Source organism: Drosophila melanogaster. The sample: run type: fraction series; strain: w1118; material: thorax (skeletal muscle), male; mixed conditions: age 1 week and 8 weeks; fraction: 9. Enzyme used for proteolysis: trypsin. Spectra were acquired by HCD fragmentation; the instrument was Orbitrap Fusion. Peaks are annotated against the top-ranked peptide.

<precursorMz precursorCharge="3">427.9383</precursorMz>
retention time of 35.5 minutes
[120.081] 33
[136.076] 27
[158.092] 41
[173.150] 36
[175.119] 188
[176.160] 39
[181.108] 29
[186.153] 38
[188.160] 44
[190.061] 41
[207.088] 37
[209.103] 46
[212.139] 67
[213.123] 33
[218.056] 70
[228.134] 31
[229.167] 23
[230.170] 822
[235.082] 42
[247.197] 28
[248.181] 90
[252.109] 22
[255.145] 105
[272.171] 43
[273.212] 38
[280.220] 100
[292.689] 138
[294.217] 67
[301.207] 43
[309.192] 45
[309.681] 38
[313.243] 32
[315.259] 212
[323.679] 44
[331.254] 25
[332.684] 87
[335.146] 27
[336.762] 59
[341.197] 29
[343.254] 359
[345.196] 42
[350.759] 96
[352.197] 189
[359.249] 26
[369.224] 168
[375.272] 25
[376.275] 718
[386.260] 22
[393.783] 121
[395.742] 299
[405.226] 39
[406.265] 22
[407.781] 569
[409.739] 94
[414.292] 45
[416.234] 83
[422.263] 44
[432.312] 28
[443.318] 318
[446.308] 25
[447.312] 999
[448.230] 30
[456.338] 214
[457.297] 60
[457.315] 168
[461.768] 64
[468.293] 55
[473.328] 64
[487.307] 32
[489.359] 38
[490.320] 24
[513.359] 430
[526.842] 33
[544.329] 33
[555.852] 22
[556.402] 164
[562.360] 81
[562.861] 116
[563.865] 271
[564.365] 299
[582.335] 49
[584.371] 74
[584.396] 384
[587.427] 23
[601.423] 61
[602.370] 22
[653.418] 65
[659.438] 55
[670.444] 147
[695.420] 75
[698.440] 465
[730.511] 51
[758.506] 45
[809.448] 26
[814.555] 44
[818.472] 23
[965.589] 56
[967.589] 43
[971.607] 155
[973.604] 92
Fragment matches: 376.28 -> y1 +K(tmt) | 447.31 -> y2 +A | 584.37 -> y3 +H | 292.69 -> y3(2+) | 343.25 -> b1 +(tmt)-I | 456.34 -> b2 +L | 513.36 -> b3 +G | 584.40 -> b4 +A | 698.44 -> b5 +N | 359.25 -> y1-NH3 | 341.20 -> y4-NH3(2+) | 809.45 -> y6-NH3 | 405.23 -> y6-NH3(2+) | 461.77 -> y7-NH3(2+) | 818.47 -> b6-NH3 | 409.74 -> b6-NH3(2+) | 315.26 -> a1 | 556.40 -> a4 | 670.44 -> a5 | 422.26 -> p-NH3(3+) | 230.17 -> intact tag
Ranked matches: {"(tmt)-ILGANHAK(tmt)": "99%"}
Modified residues: a TMT 6/10/11-plex tag on the N-terminus and a TMT 6/10/11-plex tag on K8; Chemical formula: C52[13C]8H102N14[15N]2O14; Backbone bonds with an ion: 7 of 7; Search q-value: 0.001; Taxon: Drosophila melanogaster; Measured neutral mass: 1280.793 Da; Order not shown by the fragments: none